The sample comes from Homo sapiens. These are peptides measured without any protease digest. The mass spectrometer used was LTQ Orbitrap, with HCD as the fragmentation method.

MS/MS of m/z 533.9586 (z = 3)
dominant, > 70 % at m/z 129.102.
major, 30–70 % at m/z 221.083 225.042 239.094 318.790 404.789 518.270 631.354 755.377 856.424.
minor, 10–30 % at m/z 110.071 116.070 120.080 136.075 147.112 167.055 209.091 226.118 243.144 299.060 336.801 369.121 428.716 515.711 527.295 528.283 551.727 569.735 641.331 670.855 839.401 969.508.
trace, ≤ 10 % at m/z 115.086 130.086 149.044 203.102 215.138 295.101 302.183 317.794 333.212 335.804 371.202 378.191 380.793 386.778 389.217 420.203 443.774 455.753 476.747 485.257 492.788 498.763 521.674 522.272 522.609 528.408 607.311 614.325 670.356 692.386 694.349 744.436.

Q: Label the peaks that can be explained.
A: 147.112: y1 +K; 333.212: y3 +SV; 527.295: y5 +GH; 641.331: y6 +N; 755.377: y7 +N; 378.191: y7++; 856.424: y8 +T; 428.716: y8++; 969.508: y9 +L; 485.257: y9++; 243.144: b2 +NK; 371.202: b3 +Q; 518.270: b4 +F; 631.354: b5 +L; 744.436: b6 +L; 129.102: y1-H2O; 130.086: y1-NH3; 839.401: y8-NH3; 420.203: y8-NH3++; 476.747: y9-NH3++; 670.356: y12-H2O++; 670.855: y12-NH3++; 226.118: b2-NH3; 614.325: b5-NH3; 528.283: precursor-NH3+++; 215.138: int(LT); 389.217: int(QFL); 110.071: immonium H; 120.080: immonium F

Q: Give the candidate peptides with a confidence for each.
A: NKQFLLTNNGHSVK, 0.99

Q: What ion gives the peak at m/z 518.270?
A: The ion observed at m/z 518.270 is b4. It represents the first 4 residues (NKQF), charge 1+.